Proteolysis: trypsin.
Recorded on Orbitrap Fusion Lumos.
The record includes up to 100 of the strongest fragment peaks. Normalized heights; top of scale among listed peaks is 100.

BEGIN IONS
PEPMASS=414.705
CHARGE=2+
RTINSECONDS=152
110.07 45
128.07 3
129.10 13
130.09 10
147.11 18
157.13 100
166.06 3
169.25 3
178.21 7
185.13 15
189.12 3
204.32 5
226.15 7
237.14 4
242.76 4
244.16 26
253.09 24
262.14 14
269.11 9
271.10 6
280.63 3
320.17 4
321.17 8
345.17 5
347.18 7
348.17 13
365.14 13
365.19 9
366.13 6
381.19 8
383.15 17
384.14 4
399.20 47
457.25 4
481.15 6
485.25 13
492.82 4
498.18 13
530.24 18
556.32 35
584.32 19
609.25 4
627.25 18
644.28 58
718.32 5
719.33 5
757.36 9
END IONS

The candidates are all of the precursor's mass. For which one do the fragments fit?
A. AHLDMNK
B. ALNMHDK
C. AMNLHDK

Final answer: B, ALNMHDK. b and y ions matched in the spectrum: 2 for A, 7 for B and 4 for C.

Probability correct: 0.99
Fragment ions: 157.13 = a2 | 644.28 = y5 | 399.20 = y3 | 110.07 = immonium H | 253.09 = internal-HD | 627.25 = y5-NH3 | 530.24 = y4 | 147.11 = y1 | 383.15 = internal-NMH | 185.13 = b2 | 262.14 = y2 | 498.18 = internal-NMHD | 129.10 = y1-H2O | 130.09 = y1-NH3 | 269.11 = internal-MH | 757.36 = y6 | 381.19 = y3-H2O